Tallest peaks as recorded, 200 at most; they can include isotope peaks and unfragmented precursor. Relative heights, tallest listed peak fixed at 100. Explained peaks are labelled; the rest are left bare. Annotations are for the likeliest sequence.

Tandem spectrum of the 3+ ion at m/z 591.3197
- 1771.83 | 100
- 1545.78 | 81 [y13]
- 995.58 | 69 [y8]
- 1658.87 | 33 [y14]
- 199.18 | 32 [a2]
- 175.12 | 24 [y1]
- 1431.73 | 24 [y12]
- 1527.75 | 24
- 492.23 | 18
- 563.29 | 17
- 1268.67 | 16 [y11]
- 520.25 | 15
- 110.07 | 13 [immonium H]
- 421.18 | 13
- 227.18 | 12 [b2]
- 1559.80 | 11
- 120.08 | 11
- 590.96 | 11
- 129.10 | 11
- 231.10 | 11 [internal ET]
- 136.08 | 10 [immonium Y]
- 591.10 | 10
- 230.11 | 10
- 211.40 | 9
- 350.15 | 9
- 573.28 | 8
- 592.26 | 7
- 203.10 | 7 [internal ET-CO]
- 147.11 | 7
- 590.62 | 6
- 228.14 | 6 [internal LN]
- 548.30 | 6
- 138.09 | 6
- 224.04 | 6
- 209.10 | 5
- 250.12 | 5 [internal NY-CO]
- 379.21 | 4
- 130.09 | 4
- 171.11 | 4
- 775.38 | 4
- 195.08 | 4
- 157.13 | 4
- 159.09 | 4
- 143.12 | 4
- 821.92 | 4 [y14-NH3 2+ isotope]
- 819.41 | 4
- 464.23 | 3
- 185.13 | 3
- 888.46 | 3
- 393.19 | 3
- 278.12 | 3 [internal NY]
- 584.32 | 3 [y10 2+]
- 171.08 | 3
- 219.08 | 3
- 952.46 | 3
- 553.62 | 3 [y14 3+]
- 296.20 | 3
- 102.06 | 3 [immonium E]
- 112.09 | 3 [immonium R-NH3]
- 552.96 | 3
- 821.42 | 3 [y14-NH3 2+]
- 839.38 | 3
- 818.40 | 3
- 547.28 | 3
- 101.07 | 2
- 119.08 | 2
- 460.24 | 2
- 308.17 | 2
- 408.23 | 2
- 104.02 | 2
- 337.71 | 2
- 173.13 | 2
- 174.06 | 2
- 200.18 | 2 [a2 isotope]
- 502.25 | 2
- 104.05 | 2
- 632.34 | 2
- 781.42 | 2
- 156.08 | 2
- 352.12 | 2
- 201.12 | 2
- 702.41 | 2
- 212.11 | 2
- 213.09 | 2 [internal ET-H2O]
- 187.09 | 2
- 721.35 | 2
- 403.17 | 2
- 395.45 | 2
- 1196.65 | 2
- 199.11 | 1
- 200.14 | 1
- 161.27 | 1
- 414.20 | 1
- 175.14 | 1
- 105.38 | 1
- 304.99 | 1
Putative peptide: ILNYTGDHRAETILR
Confidence in the match: confident, 99%
Not ruled out: none
Formula: C77H126N24O24; Theoretical neutral mass: 1770.9377 Da; Explained intensity: 45%; Bond coverage: 7 of 14; Protein's organism: Bacillus subtilis; Measured neutral mass: 1770.937 Da; Stretches of unproven order: G6-D7, H8-L14

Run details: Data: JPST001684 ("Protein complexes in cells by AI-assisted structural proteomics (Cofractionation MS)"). The sample material stems from Bacillus subtilis subsp. subtilis str. 168. Conditions of this sample: strain: 168. Peptides were produced with trypsin as the protease. The peptides were measured on Q Exactive.